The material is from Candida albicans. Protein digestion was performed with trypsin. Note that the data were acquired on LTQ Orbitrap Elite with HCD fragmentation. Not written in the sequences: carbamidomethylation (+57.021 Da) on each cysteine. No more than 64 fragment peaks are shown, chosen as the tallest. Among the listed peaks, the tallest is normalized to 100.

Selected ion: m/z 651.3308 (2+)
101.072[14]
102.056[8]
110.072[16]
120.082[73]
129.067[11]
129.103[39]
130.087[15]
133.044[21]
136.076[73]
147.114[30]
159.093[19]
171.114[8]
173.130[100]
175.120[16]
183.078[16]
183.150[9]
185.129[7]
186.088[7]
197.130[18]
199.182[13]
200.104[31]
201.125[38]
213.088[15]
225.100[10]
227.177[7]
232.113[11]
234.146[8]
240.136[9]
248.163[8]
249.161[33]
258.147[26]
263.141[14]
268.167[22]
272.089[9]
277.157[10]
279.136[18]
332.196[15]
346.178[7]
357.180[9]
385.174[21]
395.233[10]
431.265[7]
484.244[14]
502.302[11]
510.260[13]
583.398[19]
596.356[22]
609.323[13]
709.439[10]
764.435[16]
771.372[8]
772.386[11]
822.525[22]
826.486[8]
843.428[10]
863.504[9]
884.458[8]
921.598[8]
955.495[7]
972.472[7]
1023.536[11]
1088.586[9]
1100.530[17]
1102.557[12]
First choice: AQFALANFYEK (very likely)
Elemental formula: C62H88N14O17
Theoretical neutral mass: 1300.6452 Da
Mass error: +1.4 ppm
Intensity explained: 34%
Cleavages seen: 5 of 10
Species: Candida albicans
Order taken from the database: A1-Q2, A6-E10
Interpreted peaks:
101.072[14] = Imm-Q
102.056[8] = Imm-E
110.072[16] = unknown
120.082[73] = Imm-F
129.067[11] = unknown
129.103[39] = y1-H2O
130.087[15] = y1-NH3
133.044[21] = unknown
136.076[73] = Imm-Y
147.114[30] = y1
159.093[19] = unknown
171.114[8] = unknown
173.130[100] = unknown
175.120[16] = unknown
183.078[16] = b2-NH3
183.150[9] = unknown
185.129[7] = unknown
186.088[7] = unknown
197.130[18] = unknown
199.182[13] = unknown
200.104[31] = b2
201.125[38] = unknown
213.088[15] = unknown
225.100[10] = unknown
227.177[7] = unknown
232.113[11] = unknown
234.146[8] = unknown
240.136[9] = unknown
248.163[8] = unknown
249.161[33] = unknown
258.147[26] = y2-H2O
263.141[14] = unknown
268.167[22] = unknown
272.089[9] = unknown
277.157[10] = unknown
279.136[18] = unknown
332.196[15] = internal FAL
346.178[7] = unknown
357.180[9] = unknown
385.174[21] = unknown
395.233[10] = unknown
431.265[7] = unknown
484.244[14] = unknown
502.302[11] = unknown
510.260[13] = unknown
583.398[19] = unknown
596.356[22] = unknown
609.323[13] = unknown
709.439[10] = unknown
764.435[16] = unknown
771.372[8] = y6
772.386[11] = unknown
822.525[22] = unknown
826.486[8] = unknown
843.428[10] = unknown
863.504[9] = unknown
884.458[8] = y7
921.598[8] = unknown
955.495[7] = y8
972.472[7] = unknown
1023.536[11] = unknown
1088.586[9] = unknown
1100.530[17] = unknown
1102.557[12] = y9
Looks chimeric with: SLGAEAYVDFTK (2+), giving 201.125 [b2], 248.163 [y2], 395.233 [y3], 510.260 [y4], 843.428 [y7], 972.472 [y8], 1100.530 [y10]